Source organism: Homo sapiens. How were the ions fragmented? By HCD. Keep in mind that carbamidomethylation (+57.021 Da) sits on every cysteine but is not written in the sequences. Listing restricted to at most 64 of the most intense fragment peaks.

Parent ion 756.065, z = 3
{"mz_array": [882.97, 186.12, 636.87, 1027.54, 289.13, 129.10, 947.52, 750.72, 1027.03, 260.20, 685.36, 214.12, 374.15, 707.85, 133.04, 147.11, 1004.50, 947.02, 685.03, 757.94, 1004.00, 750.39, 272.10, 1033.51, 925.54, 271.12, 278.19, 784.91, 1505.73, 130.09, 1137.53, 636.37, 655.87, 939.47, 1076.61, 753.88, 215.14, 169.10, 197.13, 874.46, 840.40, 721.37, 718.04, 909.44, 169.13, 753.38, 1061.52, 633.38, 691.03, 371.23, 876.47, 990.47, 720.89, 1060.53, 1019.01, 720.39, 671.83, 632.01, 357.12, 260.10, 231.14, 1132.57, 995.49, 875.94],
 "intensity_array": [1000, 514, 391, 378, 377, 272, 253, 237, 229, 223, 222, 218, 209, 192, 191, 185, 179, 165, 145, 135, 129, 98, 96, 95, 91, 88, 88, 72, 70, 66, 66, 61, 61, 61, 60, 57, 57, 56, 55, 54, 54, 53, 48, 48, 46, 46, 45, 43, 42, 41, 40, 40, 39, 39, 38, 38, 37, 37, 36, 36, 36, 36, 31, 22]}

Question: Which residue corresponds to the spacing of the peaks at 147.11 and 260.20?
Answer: The two peaks differ by 113.09; this matches leucine or isoleucine (L/I), residue mass 113.08.

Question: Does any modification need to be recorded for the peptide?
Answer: Negative.

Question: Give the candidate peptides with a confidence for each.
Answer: {"NVCKPVEETQRPPTLQEIK": 0.99}

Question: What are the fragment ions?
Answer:
129.10	y1-H2O
130.09	y1-NH3
133.04	imm C(cam)
147.11	y1
169.13	int. PV-CO
186.12	a2
197.13	int. PV
214.12	b2
215.14	int. TL
260.10	int. VC
260.20	y2
289.13	int. CK
357.12	b3-NH3
371.23	y3-H2O
374.15	b3
655.87	y11²⁺
685.03	y17³⁺
685.36	y17³⁺ isotope
718.04	y18³⁺
720.39	y12²⁺
720.89	y12²⁺ isotope
750.39	prec-NH3³⁺
750.72	prec-NH3³⁺ isotope
784.91	y13²⁺
874.46	y15-NH3²⁺
882.97	y15²⁺
925.54	y8
939.47	b16²⁺
947.02	y16²⁺
947.52	y16²⁺ isotope
995.49	b17-NH3²⁺
1004.00	b17²⁺
1004.50	b17²⁺ isotope
1027.03	y17²⁺
1027.54	y17²⁺ isotope
1060.53	b18²⁺